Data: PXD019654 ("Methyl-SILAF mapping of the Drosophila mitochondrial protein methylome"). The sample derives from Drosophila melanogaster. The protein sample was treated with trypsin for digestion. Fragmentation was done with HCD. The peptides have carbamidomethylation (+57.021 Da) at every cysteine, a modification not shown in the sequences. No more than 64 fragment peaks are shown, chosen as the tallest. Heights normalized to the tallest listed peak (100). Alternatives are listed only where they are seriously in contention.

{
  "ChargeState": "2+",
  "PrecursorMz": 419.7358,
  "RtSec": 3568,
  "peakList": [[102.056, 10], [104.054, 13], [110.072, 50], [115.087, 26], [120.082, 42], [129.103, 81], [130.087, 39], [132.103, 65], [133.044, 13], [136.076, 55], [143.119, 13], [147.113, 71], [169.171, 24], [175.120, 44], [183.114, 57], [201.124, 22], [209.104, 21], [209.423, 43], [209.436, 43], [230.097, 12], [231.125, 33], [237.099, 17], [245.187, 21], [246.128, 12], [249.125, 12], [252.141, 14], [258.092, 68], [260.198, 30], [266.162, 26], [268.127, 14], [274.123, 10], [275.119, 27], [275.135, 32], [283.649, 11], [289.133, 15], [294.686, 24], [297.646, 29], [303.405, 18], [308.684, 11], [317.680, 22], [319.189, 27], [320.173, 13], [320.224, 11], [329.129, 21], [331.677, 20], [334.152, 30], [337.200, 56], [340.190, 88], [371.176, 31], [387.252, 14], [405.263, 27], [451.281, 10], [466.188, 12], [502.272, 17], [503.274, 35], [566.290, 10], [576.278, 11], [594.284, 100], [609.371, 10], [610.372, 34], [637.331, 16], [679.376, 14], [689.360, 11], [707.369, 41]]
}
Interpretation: KHAPCIL, leaning
Observed mass: 837.457 Da
Fragment annotation:
| m/z | ion |
|---|---|
| 110.072 | imm. H |
| 132.103 | y1 |
| 133.044 | imm. C(cam) |
| 245.187 | y2 |
| 266.162 | b2 |
| 289.133 | b5-NH3++ |
| 297.646 | b5++ |
| 319.189 | b3-H2O |
| 320.173 | b3-NH3 |
| 329.129 | APC internal |
| 337.200 | b3 |
| 371.176 | PCI internal |
| 466.188 | HAPC internal |
| 502.272 | y4 |
| 566.290 | a5 |
| 576.278 | b5-H2O |
| 594.284 | b5 |
| 679.376 | a6 |
| 689.360 | b6-H2O |
| 707.369 | b6 |